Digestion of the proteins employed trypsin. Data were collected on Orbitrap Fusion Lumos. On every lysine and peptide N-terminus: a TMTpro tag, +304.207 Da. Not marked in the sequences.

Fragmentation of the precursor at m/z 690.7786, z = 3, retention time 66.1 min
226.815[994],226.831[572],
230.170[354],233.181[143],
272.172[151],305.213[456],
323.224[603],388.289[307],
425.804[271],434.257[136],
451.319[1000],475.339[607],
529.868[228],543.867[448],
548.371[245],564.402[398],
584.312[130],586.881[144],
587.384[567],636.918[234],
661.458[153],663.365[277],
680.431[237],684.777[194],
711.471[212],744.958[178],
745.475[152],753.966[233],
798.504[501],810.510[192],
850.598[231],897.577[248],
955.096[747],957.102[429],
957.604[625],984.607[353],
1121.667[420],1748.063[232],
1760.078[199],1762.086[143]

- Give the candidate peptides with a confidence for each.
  {"KLVHSVSFLK": "99%"}

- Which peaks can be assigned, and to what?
  * 305.213 = whole tag
* 425.804 = b2 2+
* 451.319 = y1
* 475.339 = b3 2+
* 543.867 = b4 2+
* 564.402 = y2
* 587.384 = b5 2+
* 636.918 = b6 2+
* 680.431 = b7 2+
* 684.777 = parent-H2O 3+
* 711.471 = y3
* 744.958 = b8-H2O 2+
* 753.966 = b8 2+
* 798.504 = y4
* 810.510 = b9 2+
* 850.598 = b2
* 897.577 = y5
* 984.607 = y6
* 1121.667 = y7

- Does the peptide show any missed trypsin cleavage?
  The count is 1, after K1.

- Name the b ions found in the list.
  b2, b3, b4, b5, b6, b7, b8 and b9.

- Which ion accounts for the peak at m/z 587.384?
  The peak at m/z 587.384 belongs to b5 2+, i.e. the first 5 residues (KLVHS), charge 2+.